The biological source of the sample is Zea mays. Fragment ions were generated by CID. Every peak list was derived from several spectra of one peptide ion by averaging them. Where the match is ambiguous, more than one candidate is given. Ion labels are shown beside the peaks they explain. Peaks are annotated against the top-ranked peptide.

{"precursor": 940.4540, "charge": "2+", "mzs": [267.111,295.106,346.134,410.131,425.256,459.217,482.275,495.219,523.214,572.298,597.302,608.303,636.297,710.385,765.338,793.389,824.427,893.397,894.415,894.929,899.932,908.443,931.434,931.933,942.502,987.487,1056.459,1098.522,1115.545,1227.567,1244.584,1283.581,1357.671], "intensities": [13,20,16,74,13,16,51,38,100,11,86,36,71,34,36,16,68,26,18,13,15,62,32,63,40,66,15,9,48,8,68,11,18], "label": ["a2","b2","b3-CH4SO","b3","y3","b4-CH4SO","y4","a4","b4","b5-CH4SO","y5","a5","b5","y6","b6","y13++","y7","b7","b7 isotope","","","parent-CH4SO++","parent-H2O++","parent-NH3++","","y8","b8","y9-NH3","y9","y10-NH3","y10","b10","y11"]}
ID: M(ox)FDLIEQYNLN(deam)GHIR, 0.99
Modifications: oxidation on M1 and deamidation on N11 | Formula: C83H126N22O26S | Theoretical neutral mass: 1878.8934 Da | Cleavages seen: 11 of 14 | Protein match: Sucrose synthase 2 (SUS1, P49036) | Protein positions: 632-646 | Organism: Zea mays | Stretches of unproven order: M1-F2, H13-R15